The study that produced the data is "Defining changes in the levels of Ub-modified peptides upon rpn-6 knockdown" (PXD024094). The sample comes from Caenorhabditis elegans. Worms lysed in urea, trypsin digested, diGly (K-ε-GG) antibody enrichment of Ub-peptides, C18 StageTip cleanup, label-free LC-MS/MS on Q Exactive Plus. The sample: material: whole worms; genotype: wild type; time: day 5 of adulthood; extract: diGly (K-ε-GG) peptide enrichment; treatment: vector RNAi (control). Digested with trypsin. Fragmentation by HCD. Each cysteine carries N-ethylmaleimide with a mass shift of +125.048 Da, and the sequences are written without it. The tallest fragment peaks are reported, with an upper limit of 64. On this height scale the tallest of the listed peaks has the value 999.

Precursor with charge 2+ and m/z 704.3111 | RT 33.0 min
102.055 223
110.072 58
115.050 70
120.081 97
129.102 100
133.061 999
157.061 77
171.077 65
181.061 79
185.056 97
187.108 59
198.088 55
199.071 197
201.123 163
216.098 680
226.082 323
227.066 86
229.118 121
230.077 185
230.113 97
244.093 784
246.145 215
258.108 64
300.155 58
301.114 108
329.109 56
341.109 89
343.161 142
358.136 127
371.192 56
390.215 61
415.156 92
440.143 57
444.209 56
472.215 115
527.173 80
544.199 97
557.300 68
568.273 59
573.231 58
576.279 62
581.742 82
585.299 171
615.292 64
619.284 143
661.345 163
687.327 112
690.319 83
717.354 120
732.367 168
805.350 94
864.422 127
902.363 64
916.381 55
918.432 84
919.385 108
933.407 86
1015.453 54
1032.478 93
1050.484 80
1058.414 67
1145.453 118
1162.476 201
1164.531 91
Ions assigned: 133.061 = y1, 246.145 = y2, 717.354 = y5, 864.422 = y6, 1050.484 = y8, 1164.531 = y9, 244.093 = b2, 358.136 = b3, 415.156 = b4, 544.199 = b5, 933.407 = b7, 1162.476 = b9, 581.742 = b9^2, 115.050 = y1-H2O, 229.118 = y2-NH3, 343.161 = y3-H2O, 1032.478 = y8-H2O, 226.082 = b2-H2O, 227.066 = b2-NH3, 341.109 = b3-NH3, 527.173 = b5-NH3, 916.381 = b7-NH3, 1145.453 = b9-NH3, 573.231 = b9-NH3^2, 216.098 = a2, 230.077 = int(ND), 301.114 = int(ENG), 390.215 = int(FK(+114.04)), 472.215 = int(K(+114.04)ND), 576.279 = int(GEFK(+114.04)), 585.299 = int(K(+114.04)NDI), 619.284 = int(FK(+114.04)ND), 102.055 = imm E, 120.081 = imm F
Ranked matches: {"NENGEFK(+114.04)NDIN": "high"}
Modifications: a diglycine remnant of ubiquitin on K7; Calculated monoisotopic mass: 1406.6062 Da; Precursor error: +1.0 ppm; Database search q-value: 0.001; Termini: one end was not made by the enzyme